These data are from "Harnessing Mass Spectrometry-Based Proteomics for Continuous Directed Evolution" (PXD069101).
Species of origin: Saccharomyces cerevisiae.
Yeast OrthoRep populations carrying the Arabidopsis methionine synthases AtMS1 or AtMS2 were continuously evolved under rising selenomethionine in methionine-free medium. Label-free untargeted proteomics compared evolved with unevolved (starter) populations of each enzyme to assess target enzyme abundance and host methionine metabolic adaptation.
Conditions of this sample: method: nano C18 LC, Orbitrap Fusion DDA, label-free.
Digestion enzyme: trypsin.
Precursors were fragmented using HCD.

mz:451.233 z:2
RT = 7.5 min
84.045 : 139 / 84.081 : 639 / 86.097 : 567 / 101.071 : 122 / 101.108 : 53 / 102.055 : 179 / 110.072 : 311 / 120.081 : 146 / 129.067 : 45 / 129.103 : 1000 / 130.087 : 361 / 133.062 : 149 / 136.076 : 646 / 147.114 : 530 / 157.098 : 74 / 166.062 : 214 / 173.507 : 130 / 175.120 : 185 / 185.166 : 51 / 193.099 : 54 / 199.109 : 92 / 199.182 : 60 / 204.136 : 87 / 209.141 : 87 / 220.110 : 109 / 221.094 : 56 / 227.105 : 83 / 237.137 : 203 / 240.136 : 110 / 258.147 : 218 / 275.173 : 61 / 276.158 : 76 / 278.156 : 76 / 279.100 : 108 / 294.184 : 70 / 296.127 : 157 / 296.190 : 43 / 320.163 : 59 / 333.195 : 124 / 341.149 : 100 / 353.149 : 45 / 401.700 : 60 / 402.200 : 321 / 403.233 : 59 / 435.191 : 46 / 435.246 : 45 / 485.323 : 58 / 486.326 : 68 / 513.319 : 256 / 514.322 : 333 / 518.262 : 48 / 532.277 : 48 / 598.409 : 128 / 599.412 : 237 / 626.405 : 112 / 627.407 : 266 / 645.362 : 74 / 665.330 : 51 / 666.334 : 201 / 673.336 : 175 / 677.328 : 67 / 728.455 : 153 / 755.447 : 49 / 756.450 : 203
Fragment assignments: 147.114 -> y1 +K | 204.136 -> y2 +G | 275.173 -> y3 +A | 403.233 -> y4 +Q | 518.262 -> y5 +D | 665.330 -> y6 +F | 401.700 -> y7^2+ +H | 237.137 -> b2 +VH | 129.103 -> y1-H2O | 130.087 -> y1-NH3 | 258.147 -> y3-NH3 | 209.141 -> a2 | 84.045 -> immonium Q-NH3 | 84.081 -> immonium K-NH3 | 101.071 -> immonium Q | 101.108 -> immonium K | 110.072 -> immonium H | 120.081 -> immonium F
Peptide: VHFDQAGK (prob. 0.99)
Chemical formula: C40H60N12O12; Share of listed intensity explained: 39%; Backbone bonds with an ion: 7 of 7; Order not fixed by the main ion series: none